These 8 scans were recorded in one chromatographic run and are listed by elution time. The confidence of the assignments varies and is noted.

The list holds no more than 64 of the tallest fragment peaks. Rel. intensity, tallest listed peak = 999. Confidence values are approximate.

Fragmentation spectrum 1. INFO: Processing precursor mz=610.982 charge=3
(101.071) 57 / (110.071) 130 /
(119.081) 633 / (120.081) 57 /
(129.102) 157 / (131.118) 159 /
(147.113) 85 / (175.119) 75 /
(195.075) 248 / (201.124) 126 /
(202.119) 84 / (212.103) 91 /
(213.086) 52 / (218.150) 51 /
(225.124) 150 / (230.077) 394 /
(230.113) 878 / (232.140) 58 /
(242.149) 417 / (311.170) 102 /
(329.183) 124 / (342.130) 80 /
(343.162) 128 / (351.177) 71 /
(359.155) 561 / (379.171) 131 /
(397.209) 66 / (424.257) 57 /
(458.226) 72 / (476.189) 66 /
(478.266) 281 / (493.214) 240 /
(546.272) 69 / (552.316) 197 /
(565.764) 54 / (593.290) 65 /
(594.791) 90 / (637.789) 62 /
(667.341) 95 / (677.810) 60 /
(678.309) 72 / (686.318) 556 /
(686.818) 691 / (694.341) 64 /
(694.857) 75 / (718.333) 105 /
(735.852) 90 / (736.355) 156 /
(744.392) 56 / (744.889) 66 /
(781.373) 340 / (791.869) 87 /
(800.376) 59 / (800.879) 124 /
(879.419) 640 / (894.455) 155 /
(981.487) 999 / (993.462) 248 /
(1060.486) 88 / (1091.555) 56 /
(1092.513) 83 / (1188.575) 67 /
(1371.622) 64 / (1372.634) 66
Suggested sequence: DNLVTVKENVDQQEAK as its M+1 isotope, probability 90%
Identified fragments:
(101.071) 57 imm(Q) / (110.071) 130 ? /
(119.081) 633 ? / (120.081) 57 ? /
(129.102) 157 y1-H2O+ / (131.118) 159 ? /
(147.113) 85 y1+ / (175.119) 75 ? /
(195.075) 248 ? / (201.124) 126 y2-NH3+ /
(202.119) 84 ? / (212.103) 91 ? /
(213.086) 52 ? / (218.150) 51 y2+ /
(225.124) 150 ? / (230.077) 394 b2+ /
(230.113) 878 ? / (232.140) 58 ? /
(242.149) 417 ? / (311.170) 102 ? /
(329.183) 124 y3-H2O+ / (342.130) 80 ? /
(343.162) 128 b3+ / (351.177) 71 ? /
(359.155) 561 ? / (379.171) 131 ? /
(397.209) 66 ? / (424.257) 57 ? /
(458.226) 72 y4-NH3+ / (476.189) 66 ? /
(478.266) 281 ? / (493.214) 240 ? /
(546.272) 69 ? / (552.316) 197 ? /
(565.764) 54 ? / (593.290) 65 ? /
(594.791) 90 y10++ / (637.789) 62 ? /
(667.341) 95 ? / (677.810) 60 ? /
(678.309) 72 ? / (686.318) 556 ? /
(686.818) 691 ? / (694.341) 64 ? /
(694.857) 75 y12++ / (718.333) 105 y6+ /
(735.852) 90 ? / (736.355) 156 ? /
(744.392) 56 y13++ / (744.889) 66 y13++ 13C /
(781.373) 340 ? / (791.869) 87 ? /
(800.376) 59 y7-NH3+ / (800.879) 124 ? /
(879.419) 640 ? / (894.455) 155 ? /
(981.487) 999 ? / (993.462) 248 ? /
(1060.486) 88 y9+ / (1091.555) 56 ? /
(1092.513) 83 ? / (1188.575) 67 y10+ /
(1371.622) 64 ? / (1372.634) 66 ?

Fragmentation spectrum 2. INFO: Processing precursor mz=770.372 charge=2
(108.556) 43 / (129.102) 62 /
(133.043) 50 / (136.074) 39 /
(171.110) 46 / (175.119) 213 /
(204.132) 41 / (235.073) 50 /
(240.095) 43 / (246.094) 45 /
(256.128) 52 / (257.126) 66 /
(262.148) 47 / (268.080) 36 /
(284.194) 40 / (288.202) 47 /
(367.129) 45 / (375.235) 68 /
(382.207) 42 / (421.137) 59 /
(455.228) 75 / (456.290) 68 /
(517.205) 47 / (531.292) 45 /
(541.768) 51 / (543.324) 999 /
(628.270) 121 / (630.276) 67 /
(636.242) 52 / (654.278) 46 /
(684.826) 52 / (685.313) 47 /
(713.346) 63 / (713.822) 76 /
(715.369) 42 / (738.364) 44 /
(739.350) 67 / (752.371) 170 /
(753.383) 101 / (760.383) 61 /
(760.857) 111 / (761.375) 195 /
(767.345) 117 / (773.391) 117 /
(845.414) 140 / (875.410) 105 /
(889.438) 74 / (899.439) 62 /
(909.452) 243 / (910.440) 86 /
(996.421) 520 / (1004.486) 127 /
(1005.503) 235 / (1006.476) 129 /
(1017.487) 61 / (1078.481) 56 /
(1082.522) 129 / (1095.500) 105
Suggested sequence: LGIC[Carbamidomethyl]GEHGGDPASIR as its M+1 isotope, probability 99%
Identified fragments:
(108.556) 43 ? / (129.102) 62 ? /
(133.043) 50 imm(C(cam)) / (136.074) 39 ? /
(171.110) 46 b2+ / (175.119) 213 y1+ /
(204.132) 41 ? / (235.073) 50 ? /
(240.095) 43 ? / (246.094) 45 ? /
(256.128) 52 internal PAS / (257.126) 66 ? /
(262.148) 47 ? / (268.080) 36 ? /
(284.194) 40 b3+ / (288.202) 47 y2+ /
(367.129) 45 ? / (375.235) 68 y3+ /
(382.207) 42 ? / (421.137) 59 ? /
(455.228) 75 y9++ / (456.290) 68 ? /
(517.205) 47 ? / (531.292) 45 ? /
(541.768) 51 ? / (543.324) 999 y5+ /
(628.270) 121 y12++ / (630.276) 67 ? /
(636.242) 52 ? / (654.278) 46 ? /
(684.826) 52 y13++ / (685.313) 47 ? /
(713.346) 63 ? / (713.822) 76 ? /
(715.369) 42 y7+ / (738.364) 44 ? /
(739.350) 67 a7+ / (752.371) 170 ? /
(753.383) 101 ? / (760.383) 61 ? /
(760.857) 111 parent-H2O++ / (761.375) 195 ? /
(767.345) 117 b7+ / (773.391) 117 ? /
(845.414) 140 ? / (875.410) 105 ? /
(889.438) 74 ? / (899.439) 62 ? /
(909.452) 243 y9+ / (910.440) 86 ? /
(996.421) 520 b10+ / (1004.486) 127 ? /
(1005.503) 235 ? / (1006.476) 129 ? /
(1017.487) 61 ? / (1078.481) 56 y11-NH3+ /
(1082.522) 129 ? / (1095.500) 105 y11+

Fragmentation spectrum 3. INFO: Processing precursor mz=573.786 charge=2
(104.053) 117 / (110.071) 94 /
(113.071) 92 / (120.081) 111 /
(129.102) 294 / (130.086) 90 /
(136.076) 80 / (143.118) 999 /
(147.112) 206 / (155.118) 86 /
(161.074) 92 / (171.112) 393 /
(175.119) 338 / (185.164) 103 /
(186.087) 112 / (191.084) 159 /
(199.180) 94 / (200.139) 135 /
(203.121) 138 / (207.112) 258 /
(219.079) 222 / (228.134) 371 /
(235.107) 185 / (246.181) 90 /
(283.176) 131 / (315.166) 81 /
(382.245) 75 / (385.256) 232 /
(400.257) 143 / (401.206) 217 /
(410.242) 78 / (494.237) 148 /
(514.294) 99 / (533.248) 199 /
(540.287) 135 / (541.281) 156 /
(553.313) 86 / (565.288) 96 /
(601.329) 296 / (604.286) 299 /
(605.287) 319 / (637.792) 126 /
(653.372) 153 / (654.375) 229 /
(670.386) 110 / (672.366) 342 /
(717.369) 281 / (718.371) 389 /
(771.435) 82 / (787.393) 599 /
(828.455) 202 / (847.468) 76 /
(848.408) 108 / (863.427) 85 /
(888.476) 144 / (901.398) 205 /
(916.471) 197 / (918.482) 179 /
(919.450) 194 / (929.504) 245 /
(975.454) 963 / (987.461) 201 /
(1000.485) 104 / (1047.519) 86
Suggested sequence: AVGMDASLPER as its M+1 isotope, probability 99%
Identified fragments:
(104.053) 117 imm(M) / (110.071) 94 ? /
(113.071) 92 ? / (120.081) 111 ? /
(129.102) 294 ? / (130.086) 90 ? /
(136.076) 80 ? / (143.118) 999 a2+ /
(147.112) 206 ? / (155.118) 86 ? /
(161.074) 92 ? / (171.112) 393 b2+ /
(175.119) 338 y1+ / (185.164) 103 ? /
(186.087) 112 ? / (191.084) 159 ? /
(199.180) 94 ? / (200.139) 135 a3+ /
(203.121) 138 ? / (207.112) 258 ? /
(219.079) 222 ? / (228.134) 371 b3+ /
(235.107) 185 ? / (246.181) 90 ? /
(283.176) 131 ? / (315.166) 81 ? /
(382.245) 75 ? / (385.256) 232 ? /
(400.257) 143 ? / (401.206) 217 ? /
(410.242) 78 ? / (494.237) 148 ? /
(514.294) 99 y4+ / (533.248) 199 ? /
(540.287) 135 ? / (541.281) 156 ? /
(553.313) 86 ? / (565.288) 96 ? /
(601.329) 296 y5+ / (604.286) 299 ? /
(605.287) 319 ? / (637.792) 126 ? /
(653.372) 153 ? / (654.375) 229 ? /
(670.386) 110 ? / (672.366) 342 y6+ /
(717.369) 281 ? / (718.371) 389 ? /
(771.435) 82 ? / (787.393) 599 y7+ /
(828.455) 202 ? / (847.468) 76 ? /
(848.408) 108 ? / (863.427) 85 ? /
(888.476) 144 ? / (901.398) 205 y8-NH3+ /
(916.471) 197 ? / (918.482) 179 ? /
(919.450) 194 ? / (929.504) 245 ? /
(975.454) 963 y9+ / (987.461) 201 ? /
(1000.485) 104 ? / (1047.519) 86 ?

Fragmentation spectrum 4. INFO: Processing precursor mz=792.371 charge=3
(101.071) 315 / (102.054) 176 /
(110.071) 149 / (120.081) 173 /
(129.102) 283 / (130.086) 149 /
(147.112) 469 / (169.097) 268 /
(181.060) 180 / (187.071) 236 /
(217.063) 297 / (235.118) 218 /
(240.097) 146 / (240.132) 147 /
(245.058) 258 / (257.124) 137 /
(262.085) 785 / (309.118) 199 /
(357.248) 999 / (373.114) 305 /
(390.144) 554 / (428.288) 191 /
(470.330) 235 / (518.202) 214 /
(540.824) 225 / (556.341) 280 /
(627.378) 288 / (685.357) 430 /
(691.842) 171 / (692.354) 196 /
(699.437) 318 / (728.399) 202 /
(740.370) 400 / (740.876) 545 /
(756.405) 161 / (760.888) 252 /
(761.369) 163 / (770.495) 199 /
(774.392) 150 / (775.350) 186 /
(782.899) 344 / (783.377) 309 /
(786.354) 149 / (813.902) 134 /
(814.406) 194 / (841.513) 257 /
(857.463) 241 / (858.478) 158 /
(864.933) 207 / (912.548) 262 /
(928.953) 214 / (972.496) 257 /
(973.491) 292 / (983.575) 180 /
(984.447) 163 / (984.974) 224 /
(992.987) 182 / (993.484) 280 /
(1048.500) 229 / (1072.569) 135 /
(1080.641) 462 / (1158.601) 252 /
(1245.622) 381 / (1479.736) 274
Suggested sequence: M[Oxidation]NQQETFPHSSVDTEAGAAPLK as its M+1 isotope, probability 99%
Identified fragments:
(101.071) 315 imm(Q) / (102.054) 176 imm(E) /
(110.071) 149 imm(H) / (120.081) 173 imm(F) /
(129.102) 283 y1-H2O+ / (130.086) 149 y1-NH3+ /
(147.112) 469 y1+ / (169.097) 268 internal AP /
(181.060) 180 ? / (187.071) 236 ? /
(217.063) 297 ? / (235.118) 218 internal PH /
(240.097) 146 ? / (240.132) 147 internal AAP /
(245.058) 258 b2-NH3+ / (257.124) 137 internal QQ /
(262.085) 785 b2+ / (309.118) 199 ? /
(357.248) 999 y3+ / (373.114) 305 b3-NH3+ /
(390.144) 554 b3+ / (428.288) 191 y4+ /
(470.330) 235 ? / (518.202) 214 b4+ /
(540.824) 225 ? / (556.341) 280 y6+ /
(627.378) 288 y7+ / (685.357) 430 ? /
(691.842) 171 y14++ / (692.354) 196 ? /
(699.437) 318 ? / (728.399) 202 ? /
(740.370) 400 y15++ / (740.876) 545 y15++ 13C /
(756.405) 161 ? / (760.888) 252 ? /
(761.369) 163 ? / (770.495) 199 ? /
(774.392) 150 ? / (775.350) 186 ? /
(782.899) 344 ? / (783.377) 309 ? /
(786.354) 149 parent-NH3+++ / (813.902) 134 y16++ /
(814.406) 194 y16++ 13C / (841.513) 257 ? /
(857.463) 241 y9+ / (858.478) 158 ? /
(864.933) 207 ? / (912.548) 262 ? /
(928.953) 214 y18++ / (972.496) 257 y10+ /
(973.491) 292 ? / (983.575) 180 ? /
(984.447) 163 ? / (984.974) 224 ? /
(992.987) 182 y19++ / (993.484) 280 y19++ 13C /
(1048.500) 229 y20-NH3++ / (1072.569) 135 ? /
(1080.641) 462 ? / (1158.601) 252 y12+ /
(1245.622) 381 y13+ / (1479.736) 274 y15+

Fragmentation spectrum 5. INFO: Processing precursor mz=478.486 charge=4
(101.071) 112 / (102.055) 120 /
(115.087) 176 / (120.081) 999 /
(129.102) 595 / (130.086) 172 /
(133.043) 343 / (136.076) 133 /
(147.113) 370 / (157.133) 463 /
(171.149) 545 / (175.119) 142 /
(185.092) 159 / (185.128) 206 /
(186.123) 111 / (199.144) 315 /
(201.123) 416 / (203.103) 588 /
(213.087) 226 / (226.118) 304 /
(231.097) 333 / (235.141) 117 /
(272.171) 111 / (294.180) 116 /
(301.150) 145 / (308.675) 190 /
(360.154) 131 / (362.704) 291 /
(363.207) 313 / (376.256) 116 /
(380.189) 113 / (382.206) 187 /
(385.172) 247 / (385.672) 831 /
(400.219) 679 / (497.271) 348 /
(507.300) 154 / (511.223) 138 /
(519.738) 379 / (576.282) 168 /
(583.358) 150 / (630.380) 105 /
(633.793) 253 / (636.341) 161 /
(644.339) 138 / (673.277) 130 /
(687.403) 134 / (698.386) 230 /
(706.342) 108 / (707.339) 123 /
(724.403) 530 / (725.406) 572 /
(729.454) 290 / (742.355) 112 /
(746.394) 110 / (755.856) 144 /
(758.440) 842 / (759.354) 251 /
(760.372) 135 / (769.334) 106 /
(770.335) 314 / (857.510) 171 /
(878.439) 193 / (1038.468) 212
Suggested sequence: N[Deamidated]GKVPFDIC[Carbamidomethyl]NQEMTKK as its M+1 isotope, probability 90%
Identified fragments:
(101.071) 112 imm(Q) / (102.055) 120 imm(E) /
(115.087) 176 ? / (120.081) 999 imm(F) /
(129.102) 595 y1-H2O+ / (130.086) 172 y1-NH3+ /
(133.043) 343 imm(C(cam)) / (136.076) 133 ? /
(147.113) 370 y1+ / (157.133) 463 ? /
(171.149) 545 ? / (175.119) 142 ? /
(185.092) 159 ? / (185.128) 206 ? /
(186.123) 111 ? / (199.144) 315 ? /
(201.123) 416 ? / (203.103) 588 ? /
(213.087) 226 ? / (226.118) 304 ? /
(231.097) 333 ? / (235.141) 117 ? /
(272.171) 111 ? / (294.180) 116 ? /
(301.150) 145 b3+ / (308.675) 190 ? /
(360.154) 131 internal PFD / (362.704) 291 ? /
(363.207) 313 ? / (376.256) 116 y3+ /
(380.189) 113 b7++ / (382.206) 187 b4-H2O+ /
(385.172) 247 ? / (385.672) 831 ? /
(400.219) 679 b4+ / (497.271) 348 b5+ /
(507.300) 154 y4+ / (511.223) 138 y8-NH3++ /
(519.738) 379 y8++ / (576.282) 168 y9++ /
(583.358) 150 ? / (630.380) 105 ? /
(633.793) 253 y10++ / (636.341) 161 y5+ /
(644.339) 138 b6+ / (673.277) 130 ? /
(687.403) 134 ? / (698.386) 230 ? /
(706.342) 108 ? / (707.339) 123 ? /
(724.403) 530 ? / (725.406) 572 ? /
(729.454) 290 ? / (742.355) 112 ? /
(746.394) 110 y6-H2O+ / (755.856) 144 y12++ /
(758.440) 842 ? / (759.354) 251 ? /
(760.372) 135 ? / (769.334) 106 ? /
(770.335) 314 ? / (857.510) 171 ? /
(878.439) 193 y7+ / (1038.468) 212 y8+

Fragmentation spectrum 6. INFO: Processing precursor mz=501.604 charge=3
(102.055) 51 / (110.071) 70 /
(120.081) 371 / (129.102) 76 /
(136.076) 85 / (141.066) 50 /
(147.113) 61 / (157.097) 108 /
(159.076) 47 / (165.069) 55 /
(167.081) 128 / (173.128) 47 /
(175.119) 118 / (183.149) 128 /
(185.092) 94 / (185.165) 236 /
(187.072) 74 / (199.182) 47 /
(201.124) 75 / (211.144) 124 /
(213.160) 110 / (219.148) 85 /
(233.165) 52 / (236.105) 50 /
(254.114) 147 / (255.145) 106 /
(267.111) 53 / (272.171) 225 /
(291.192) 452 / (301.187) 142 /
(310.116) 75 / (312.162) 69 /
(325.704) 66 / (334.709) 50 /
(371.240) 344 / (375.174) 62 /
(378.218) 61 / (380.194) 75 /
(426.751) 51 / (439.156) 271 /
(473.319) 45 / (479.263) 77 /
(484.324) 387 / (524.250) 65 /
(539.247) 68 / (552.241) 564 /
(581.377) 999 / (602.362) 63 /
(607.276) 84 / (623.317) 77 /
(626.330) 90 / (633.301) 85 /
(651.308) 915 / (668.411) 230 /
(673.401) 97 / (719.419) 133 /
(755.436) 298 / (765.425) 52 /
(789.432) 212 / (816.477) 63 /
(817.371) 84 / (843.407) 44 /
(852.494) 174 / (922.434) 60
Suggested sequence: N[Deamidated]GHEIVPSSPLVPR, probability 95%
Identified fragments:
(102.055) 51 imm(E) / (110.071) 70 imm(H) /
(120.081) 371 ? / (129.102) 76 ? /
(136.076) 85 ? / (141.066) 50 ? /
(147.113) 61 ? / (157.097) 108 internal PS-CO /
(159.076) 47 ? / (165.069) 55 ? /
(167.081) 128 internal PS-H2O / (173.128) 47 ? /
(175.119) 118 y1+ / (183.149) 128 internal PL-CO /
(185.092) 94 internal PS / (185.165) 236 internal IV-CO /
(187.072) 74 ? / (199.182) 47 ? /
(201.124) 75 ? / (211.144) 124 internal PL /
(213.160) 110 internal IV / (219.148) 85 ? /
(233.165) 52 ? / (236.105) 50 ? /
(254.114) 147 ? / (255.145) 106 y2-NH3+ /
(267.111) 53 internal HE / (272.171) 225 y2+ /
(291.192) 452 y5++ / (301.187) 142 ? /
(310.116) 75 b3+ / (312.162) 69 ? /
(325.704) 66 y6-H2O++ / (334.709) 50 y6++ /
(371.240) 344 y3+ / (375.174) 62 ? /
(378.218) 61 ? / (380.194) 75 internal HEI /
(426.751) 51 y8++ / (439.156) 271 b4+ /
(473.319) 45 ? / (479.263) 77 internal HEIV /
(484.324) 387 y4+ / (524.250) 65 ? /
(539.247) 68 ? / (552.241) 564 b5+ /
(581.377) 999 y5+ / (602.362) 63 ? /
(607.276) 84 ? / (623.317) 77 a6+ /
(626.330) 90 ? / (633.301) 85 b6-H2O+ /
(651.308) 915 b6+ / (668.411) 230 y6+ /
(673.401) 97 ? / (719.419) 133 ? /
(755.436) 298 y7+ / (765.425) 52 ? /
(789.432) 212 ? / (816.477) 63 ? /
(817.371) 84 ? / (843.407) 44 ? /
(852.494) 174 y8+ / (922.434) 60 b9+

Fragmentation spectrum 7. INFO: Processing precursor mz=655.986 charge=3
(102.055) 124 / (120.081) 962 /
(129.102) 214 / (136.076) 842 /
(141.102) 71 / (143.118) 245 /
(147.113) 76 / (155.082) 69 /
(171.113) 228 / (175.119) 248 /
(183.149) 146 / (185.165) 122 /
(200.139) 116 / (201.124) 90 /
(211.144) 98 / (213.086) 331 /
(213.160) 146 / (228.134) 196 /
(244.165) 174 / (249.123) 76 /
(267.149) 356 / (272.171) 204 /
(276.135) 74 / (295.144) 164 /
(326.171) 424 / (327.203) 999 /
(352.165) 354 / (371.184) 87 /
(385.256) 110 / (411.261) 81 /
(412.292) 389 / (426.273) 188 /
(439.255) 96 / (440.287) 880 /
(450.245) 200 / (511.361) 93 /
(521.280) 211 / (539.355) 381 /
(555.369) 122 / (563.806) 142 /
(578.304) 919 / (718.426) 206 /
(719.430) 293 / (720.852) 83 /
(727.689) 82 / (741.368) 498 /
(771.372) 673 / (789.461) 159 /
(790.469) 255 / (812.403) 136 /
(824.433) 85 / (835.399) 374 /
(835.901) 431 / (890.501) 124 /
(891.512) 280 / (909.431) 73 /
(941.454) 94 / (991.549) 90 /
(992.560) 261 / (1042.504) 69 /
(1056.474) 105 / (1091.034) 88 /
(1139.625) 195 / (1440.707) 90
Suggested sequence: FFGAPASEPDWEALRDR as its M+2 isotope, probability 60%; something else, probability 40%
Identified fragments:
(102.055) 124 imm(E) / (120.081) 962 imm(F) /
(129.102) 214 ? / (136.076) 842 ? /
(141.102) 71 ? / (143.118) 245 ? /
(147.113) 76 ? / (155.082) 69 ? /
(171.113) 228 ? / (175.119) 248 y1+ /
(183.149) 146 ? / (185.165) 122 ? /
(200.139) 116 ? / (201.124) 90 ? /
(211.144) 98 ? / (213.086) 331 ? /
(213.160) 146 ? / (228.134) 196 ? /
(244.165) 174 ? / (249.123) 76 ? /
(267.149) 356 a2+ / (272.171) 204 ? /
(276.135) 74 internal FGA / (295.144) 164 b2+ /
(326.171) 424 ? / (327.203) 999 ? /
(352.165) 354 b3+ / (371.184) 87 ? /
(385.256) 110 ? / (411.261) 81 ? /
(412.292) 389 ? / (426.273) 188 ? /
(439.255) 96 ? / (440.287) 880 ? /
(450.245) 200 ? / (511.361) 93 ? /
(521.280) 211 ? / (539.355) 381 ? /
(555.369) 122 ? / (563.806) 142 ? /
(578.304) 919 ? / (718.426) 206 ? /
(719.430) 293 ? / (720.852) 83 ? /
(727.689) 82 ? / (741.368) 498 ? /
(771.372) 673 y13++ / (789.461) 159 ? /
(790.469) 255 ? / (812.403) 136 ? /
(824.433) 85 ? / (835.399) 374 y15++ /
(835.901) 431 y15++ 13C / (890.501) 124 ? /
(891.512) 280 ? / (909.431) 73 ? /
(941.454) 94 ? / (991.549) 90 ? /
(992.560) 261 ? / (1042.504) 69 y8-H2O+ /
(1056.474) 105 ? / (1091.034) 88 ? /
(1139.625) 195 ? / (1440.707) 90 ?

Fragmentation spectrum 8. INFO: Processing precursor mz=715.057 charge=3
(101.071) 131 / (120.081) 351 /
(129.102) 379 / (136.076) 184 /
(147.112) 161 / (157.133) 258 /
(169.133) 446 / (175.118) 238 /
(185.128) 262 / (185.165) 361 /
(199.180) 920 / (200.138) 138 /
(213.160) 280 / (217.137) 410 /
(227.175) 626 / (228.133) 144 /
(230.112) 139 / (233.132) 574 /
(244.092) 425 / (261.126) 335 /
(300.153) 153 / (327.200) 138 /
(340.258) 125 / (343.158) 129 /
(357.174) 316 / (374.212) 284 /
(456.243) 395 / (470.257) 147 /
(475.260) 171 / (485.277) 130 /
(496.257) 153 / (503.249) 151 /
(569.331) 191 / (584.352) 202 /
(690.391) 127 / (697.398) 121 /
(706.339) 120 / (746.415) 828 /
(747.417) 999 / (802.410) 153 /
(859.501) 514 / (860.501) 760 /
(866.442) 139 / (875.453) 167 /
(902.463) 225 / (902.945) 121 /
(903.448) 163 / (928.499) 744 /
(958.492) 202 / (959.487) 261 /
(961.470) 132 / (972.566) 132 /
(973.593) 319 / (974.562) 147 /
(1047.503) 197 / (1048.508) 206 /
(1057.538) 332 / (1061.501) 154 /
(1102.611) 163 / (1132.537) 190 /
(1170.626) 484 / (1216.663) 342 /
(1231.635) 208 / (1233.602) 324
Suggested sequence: LILAEGGSAVADAVFDKPVNR as its M+1 isotope, probability 60%; something else, probability 40%
Identified fragments:
(101.071) 131 ? / (120.081) 351 imm(F) /
(129.102) 379 ? / (136.076) 184 ? /
(147.112) 161 ? / (157.133) 258 ? /
(169.133) 446 ? / (175.118) 238 y1+ /
(185.128) 262 ? / (185.165) 361 ? /
(199.180) 920 a2+ / (200.138) 138 ? /
(213.160) 280 ? / (217.137) 410 ? /
(227.175) 626 b2+ / (228.133) 144 ? /
(230.112) 139 ? / (233.132) 574 ? /
(244.092) 425 ? / (261.126) 335 ? /
(300.153) 153 ? / (327.200) 138 ? /
(340.258) 125 b3+ / (343.158) 129 ? /
(357.174) 316 ? / (374.212) 284 ? /
(456.243) 395 ? / (470.257) 147 ? /
(475.260) 171 ? / (485.277) 130 y4+ /
(496.257) 153 ? / (503.249) 151 ? /
(569.331) 191 ? / (584.352) 202 ? /
(690.391) 127 ? / (697.398) 121 ? /
(706.339) 120 ? / (746.415) 828 ? /
(747.417) 999 ? / (802.410) 153 ? /
(859.501) 514 ? / (860.501) 760 ? /
(866.442) 139 y17++ / (875.453) 167 ? /
(902.463) 225 ? / (902.945) 121 ? /
(903.448) 163 ? / (928.499) 744 ? /
(958.492) 202 y19++ / (959.487) 261 ? /
(961.470) 132 ? / (972.566) 132 ? /
(973.593) 319 ? / (974.562) 147 ? /
(1047.503) 197 ? / (1048.508) 206 ? /
(1057.538) 332 ? / (1061.501) 154 ? /
(1102.611) 163 ? / (1132.537) 190 ? /
(1170.626) 484 ? / (1216.663) 342 ? /
(1231.635) 208 y11+ / (1233.602) 324 ?

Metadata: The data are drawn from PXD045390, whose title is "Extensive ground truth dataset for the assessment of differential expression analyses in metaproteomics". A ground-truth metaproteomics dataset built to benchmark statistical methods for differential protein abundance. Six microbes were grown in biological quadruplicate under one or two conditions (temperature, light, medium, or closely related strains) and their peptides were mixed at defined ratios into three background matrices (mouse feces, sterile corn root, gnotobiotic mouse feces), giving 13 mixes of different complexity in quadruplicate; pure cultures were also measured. Peptides were produced with trypsin as the protease. Spectra were acquired by HCD fragmentation; the instrument was Orbitrap Exploris 480.